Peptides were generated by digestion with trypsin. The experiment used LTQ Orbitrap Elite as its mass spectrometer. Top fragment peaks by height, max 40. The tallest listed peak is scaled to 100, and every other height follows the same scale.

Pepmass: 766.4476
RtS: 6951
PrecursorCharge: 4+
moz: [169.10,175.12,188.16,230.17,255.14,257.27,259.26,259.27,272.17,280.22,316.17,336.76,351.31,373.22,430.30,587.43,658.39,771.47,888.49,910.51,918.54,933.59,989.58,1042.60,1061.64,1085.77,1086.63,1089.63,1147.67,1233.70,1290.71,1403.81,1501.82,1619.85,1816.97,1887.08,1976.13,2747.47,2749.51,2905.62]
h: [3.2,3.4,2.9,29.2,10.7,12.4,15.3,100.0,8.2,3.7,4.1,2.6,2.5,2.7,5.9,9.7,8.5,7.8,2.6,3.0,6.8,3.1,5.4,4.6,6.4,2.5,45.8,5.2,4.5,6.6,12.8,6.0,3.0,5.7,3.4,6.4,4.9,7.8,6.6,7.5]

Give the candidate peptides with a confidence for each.
- [+229.1629]-K[+229.1629]ITC[+57.0215]QSGGISEK[+229.1629]PAFLATLTPR (99%)

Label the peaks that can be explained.
1086.63 [y10], 230.17 [whole tag], 1290.71 [b8], 255.14 [y2-NH3], 587.43 [b1], 658.39 [y6], 272.17 [y2], 771.47 [y7], 918.54 [y8], 1233.70 [b7], 1887.08 [y16], 1403.81 [b9], 989.58 [y9], 1042.60 [y18-H2O++], 316.17 [PAF internal], 175.12 [y1], 373.22 [y3]

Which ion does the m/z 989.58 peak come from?
The peak at m/z 989.58 comes from y9, that is, the last 9 residues (AFLATLTPR), charge 1+.

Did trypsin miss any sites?
1 missed, following K1.

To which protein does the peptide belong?
Uncharacterized protein (MGAL_10B034230, A0A8B6GA40), residues 39 to 60; number of other genes with the same peptide: 2.